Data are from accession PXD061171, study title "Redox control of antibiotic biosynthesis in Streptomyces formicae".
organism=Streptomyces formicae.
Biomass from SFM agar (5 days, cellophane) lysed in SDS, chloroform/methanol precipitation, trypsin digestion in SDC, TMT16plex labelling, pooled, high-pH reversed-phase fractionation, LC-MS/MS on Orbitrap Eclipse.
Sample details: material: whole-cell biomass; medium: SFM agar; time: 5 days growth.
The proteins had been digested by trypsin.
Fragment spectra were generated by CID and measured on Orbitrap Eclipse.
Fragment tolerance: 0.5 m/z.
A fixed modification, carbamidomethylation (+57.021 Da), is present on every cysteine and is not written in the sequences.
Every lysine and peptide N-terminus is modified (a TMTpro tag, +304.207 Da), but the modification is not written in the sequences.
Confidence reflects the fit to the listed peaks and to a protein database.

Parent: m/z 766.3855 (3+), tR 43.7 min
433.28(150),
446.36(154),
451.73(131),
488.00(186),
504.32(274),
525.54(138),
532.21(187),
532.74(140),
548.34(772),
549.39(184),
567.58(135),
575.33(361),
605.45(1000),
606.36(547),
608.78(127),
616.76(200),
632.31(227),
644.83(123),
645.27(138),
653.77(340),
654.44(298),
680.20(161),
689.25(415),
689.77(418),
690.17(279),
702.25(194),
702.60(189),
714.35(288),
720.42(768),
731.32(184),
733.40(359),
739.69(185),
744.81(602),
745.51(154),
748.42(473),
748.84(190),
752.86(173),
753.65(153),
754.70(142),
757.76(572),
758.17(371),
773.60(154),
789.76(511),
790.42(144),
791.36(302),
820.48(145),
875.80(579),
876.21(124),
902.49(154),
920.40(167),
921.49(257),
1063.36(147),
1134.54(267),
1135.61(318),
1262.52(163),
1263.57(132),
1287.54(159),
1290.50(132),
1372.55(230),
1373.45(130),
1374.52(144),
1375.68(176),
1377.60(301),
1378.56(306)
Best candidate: GAAAGTSGDAADGAEADGPK, 99%
Mods: only the fixed ones
Monoisotopic mass: 2296.1428 Da
Mass error: -3.5 ppm
Taxon: Streptomyces formicae
Observed mass: 2296.135 Da
Order not shown by the fragments: G1-A2, G8-A10, D12-A14, P19-K20
Annotated peaks:
548.34: y2
605.45: y3
720.42: y4
791.36: y5
920.40: y6
433.28: b2
504.32: b3
575.33: b4
632.31: b5
733.40: b6
820.48: b7
532.21: b10²⁺
1134.54: b11
1377.60: b14
689.77: b14²⁺
789.76: b16²⁺
875.80: b18²⁺
902.49: y6-H2O
744.81: b15-H2O²⁺
653.77: b13²⁺ or y11²⁺
549.39: y2 iso1
1378.56: b14 iso1